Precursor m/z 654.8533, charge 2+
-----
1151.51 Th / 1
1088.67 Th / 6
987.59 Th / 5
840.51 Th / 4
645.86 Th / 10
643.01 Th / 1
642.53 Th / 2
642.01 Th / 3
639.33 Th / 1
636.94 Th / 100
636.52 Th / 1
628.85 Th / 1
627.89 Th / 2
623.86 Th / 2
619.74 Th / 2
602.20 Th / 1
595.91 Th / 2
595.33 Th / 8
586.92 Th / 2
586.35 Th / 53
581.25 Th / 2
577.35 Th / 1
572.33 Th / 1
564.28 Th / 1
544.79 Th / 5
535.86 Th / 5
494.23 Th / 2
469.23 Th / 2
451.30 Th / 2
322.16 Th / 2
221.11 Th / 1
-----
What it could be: {"[TMTpro]-ALTSYFTTT": "fair, 80%"}
Observed mass: 1307.692 Da
Ions assigned: 221.11 (y2) | 322.16 (y3) | 595.33 (b8^2) | 645.86 (precursor-H2O^2) | 840.51 (b5) | 987.59 (b6) | 1088.67 (b7)

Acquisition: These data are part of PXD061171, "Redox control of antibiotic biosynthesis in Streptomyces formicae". Sample from Streptomyces formicae. Sample conditions: material: whole-cell biomass; medium: SFM agar; time: 5 days growth. Protease: trypsin. The spectra come from Orbitrap Eclipse, and fragmentation was by CID. MS2 resolution: low (0.5 m/z tolerance).